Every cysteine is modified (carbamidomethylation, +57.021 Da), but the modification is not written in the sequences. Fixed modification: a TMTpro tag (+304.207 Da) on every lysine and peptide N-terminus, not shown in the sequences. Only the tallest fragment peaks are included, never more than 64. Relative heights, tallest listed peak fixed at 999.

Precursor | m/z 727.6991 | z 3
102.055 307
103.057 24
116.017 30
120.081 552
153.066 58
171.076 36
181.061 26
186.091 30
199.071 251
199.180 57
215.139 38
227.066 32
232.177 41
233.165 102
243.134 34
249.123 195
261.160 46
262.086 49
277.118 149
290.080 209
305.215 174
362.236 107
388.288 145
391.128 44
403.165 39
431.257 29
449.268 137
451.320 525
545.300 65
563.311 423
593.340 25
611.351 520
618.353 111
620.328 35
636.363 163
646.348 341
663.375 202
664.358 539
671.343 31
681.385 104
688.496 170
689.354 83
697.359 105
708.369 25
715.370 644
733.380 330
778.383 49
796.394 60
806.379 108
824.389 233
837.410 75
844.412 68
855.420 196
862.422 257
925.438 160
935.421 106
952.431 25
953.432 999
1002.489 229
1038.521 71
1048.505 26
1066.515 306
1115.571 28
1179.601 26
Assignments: 451.320 y1 +K; 611.351 y2 +C; 855.420 y4 +ED; 1002.489 y5 +F; 1115.571 y6 +I; 362.236 b1 +G; 449.268 b2 +S; 563.311 b3 +N; 664.358 b4 +T; 824.389 b5 +C; 953.432 b6 +E; 1066.515 b7 +L; 1179.601 b8 +I; 593.340 y2-H2O; 708.369 y3-H2O; 837.410 y4-H2O; 431.257 b2-H2O; 545.300 b3-H2O; 646.348 b4-H2O; 806.379 b5-H2O; 935.421 b6-H2O; 1048.505 b7-H2O; 636.363 a4; 796.394 a5; 925.438 a6; 1038.521 a7; 215.139 internal-EL-CO; 233.165 internal-IF-CO; 243.134 internal-EL; 249.123 internal-FE-CO; 261.160 internal-IF; 262.086 internal-TC; 277.118 internal-FE; 290.080 internal-CE; 391.128 internal-TCE; 403.165 internal-CEL; 102.055 immonium E; 120.081 immonium F; 305.215 whole tag
Ranked matches:
1. GSNTCELIFEDCK | 99%
Modifications: only the fixed ones
Calculated monoisotopic mass: 2180.0739 Da
Precursor mass error: +0.7 ppm
Share of listed intensity explained: 72%
Cleavages seen: 11 of 12
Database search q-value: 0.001
Observed mass: 2180.075 Da
Order not shown by the fragments: E10-D11

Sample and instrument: Sample species: Homo sapiens. The study profiled the effects of 46 drugs and 8 tool compounds with different levels of liver-injury concern on the secretome of HepaRG hepatocyte-like cells, using TMT-based proteomics. Intracellular thermal proteome profiling was used to link dysregulated mechanisms to extracellular markers. Conditions of this sample: strain: HepaRG. Digestion protease: trypsin.